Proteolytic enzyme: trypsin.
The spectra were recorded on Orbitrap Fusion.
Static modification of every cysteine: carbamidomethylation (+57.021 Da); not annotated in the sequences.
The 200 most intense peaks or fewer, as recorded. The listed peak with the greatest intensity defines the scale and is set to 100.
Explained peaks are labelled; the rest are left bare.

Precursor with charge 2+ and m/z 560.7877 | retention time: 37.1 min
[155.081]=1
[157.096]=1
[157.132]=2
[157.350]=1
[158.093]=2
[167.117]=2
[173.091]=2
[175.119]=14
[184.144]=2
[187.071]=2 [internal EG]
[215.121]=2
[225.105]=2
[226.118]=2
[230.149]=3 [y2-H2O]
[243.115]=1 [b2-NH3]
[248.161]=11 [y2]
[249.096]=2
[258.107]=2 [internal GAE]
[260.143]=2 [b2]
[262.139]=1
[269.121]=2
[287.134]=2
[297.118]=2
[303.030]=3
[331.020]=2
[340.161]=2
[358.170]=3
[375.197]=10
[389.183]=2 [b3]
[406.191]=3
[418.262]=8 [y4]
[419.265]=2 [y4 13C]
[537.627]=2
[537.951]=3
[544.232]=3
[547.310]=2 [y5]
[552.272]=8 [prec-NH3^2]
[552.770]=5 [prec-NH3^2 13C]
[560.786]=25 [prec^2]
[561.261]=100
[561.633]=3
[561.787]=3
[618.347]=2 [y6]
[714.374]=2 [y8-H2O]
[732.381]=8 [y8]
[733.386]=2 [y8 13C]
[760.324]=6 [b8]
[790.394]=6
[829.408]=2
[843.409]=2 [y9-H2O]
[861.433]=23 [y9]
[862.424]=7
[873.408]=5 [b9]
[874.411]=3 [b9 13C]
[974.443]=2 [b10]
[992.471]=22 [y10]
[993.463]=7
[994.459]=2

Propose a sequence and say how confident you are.
KMEGGAEGLTK
Chance of being right: 0.99

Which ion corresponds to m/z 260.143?
Identity of m/z 260.143: b2 - the first 2 residues (KM), charge 1+.

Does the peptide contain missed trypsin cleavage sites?
1: after K1.

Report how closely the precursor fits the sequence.
+1.3 ppm, based on a calculated m/z of 560.7870.

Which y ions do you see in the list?
y2, y4, y5, y6, y8, y9 and y10.